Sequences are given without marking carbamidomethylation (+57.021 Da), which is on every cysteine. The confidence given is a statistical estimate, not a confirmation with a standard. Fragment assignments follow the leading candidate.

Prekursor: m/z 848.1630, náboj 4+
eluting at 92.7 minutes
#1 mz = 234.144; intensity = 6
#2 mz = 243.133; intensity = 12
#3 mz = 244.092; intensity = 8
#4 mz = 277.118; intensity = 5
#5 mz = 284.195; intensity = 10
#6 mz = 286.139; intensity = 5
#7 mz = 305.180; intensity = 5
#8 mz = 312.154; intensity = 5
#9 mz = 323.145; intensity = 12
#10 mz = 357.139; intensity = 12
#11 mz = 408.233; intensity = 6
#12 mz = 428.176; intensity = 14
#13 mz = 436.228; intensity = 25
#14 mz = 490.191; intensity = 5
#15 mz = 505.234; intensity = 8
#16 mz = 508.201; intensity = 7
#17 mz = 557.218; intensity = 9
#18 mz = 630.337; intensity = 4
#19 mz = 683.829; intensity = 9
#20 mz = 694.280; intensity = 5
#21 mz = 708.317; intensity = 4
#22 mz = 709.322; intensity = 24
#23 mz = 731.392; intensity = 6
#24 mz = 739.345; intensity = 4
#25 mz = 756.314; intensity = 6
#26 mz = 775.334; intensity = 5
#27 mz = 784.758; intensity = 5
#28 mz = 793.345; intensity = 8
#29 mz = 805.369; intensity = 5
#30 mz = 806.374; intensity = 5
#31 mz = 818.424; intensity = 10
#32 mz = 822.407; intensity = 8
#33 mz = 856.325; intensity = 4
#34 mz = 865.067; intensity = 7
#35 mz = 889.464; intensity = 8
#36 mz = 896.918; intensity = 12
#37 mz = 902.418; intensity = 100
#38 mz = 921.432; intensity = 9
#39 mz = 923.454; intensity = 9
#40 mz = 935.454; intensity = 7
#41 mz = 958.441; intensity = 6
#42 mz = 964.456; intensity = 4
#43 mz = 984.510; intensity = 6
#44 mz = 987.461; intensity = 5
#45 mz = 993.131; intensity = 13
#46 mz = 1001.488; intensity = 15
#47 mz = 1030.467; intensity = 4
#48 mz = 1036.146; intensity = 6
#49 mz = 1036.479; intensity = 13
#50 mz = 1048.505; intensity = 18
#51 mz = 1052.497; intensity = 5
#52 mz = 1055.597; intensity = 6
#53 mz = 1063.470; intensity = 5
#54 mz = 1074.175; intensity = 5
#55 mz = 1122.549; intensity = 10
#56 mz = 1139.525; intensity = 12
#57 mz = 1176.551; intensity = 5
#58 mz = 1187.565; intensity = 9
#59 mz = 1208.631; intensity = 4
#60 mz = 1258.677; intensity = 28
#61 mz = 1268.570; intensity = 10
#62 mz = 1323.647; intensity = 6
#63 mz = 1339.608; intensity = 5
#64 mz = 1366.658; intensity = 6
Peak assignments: 234.144 = y2 +SK; 305.180 = y3 +A; 731.392 = y7; 818.424 = y8 +S; 889.464 = y9 +A; 1366.658 = y13; 683.829 = y13(2+); 896.918 = y17(2+); 902.418 = y25(3+); 921.432 = y26(3+) +G; 993.131 = y28(3+) +SQ; 1036.146 = y29(3+) +E; 284.195 = b3 +GLL; 436.228 = y9-H2O(2+); 1122.549 = y11-H2O; 739.345 = y14-H2O(2+); 1052.497 = b20-NH3(2+); 323.145 = int. NHA; 1036.479 = y29(3+) iso1
Ranked matches:
1. GLLESQGLSEHFNGKPAEEPENHASPLSEASK | strong
Chemical formula: C145H225N41O53
Calculated mass: 3388.6171 Da
Bond coverage: 11 of 31
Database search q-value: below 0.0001
Protein match: PDZ and LIM domain 5b (PDLIM5, A0A671XU18)
Organism: Sparus aurata
Observed mass: 3388.623 Da
Likely co-fragmented peptide: GYDTAWVPPNCGMVK (2+, m/z 847.89): 508.201 = b5; 694.280 = b6; 708.317 = y6; 793.345 = b7; 805.369 = y7; 1001.488 = y9; 1187.565 = y10

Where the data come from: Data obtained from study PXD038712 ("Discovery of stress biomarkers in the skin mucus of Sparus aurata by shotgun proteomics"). Species: Sparus aurata. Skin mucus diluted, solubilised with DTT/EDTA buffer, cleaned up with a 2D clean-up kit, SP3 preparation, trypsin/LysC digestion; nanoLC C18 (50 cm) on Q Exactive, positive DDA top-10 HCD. Conditions of this sample: material: skin mucus; treatment: hypoxia. Digestion of the proteins employed trypsin. Instrument = Q Exactive.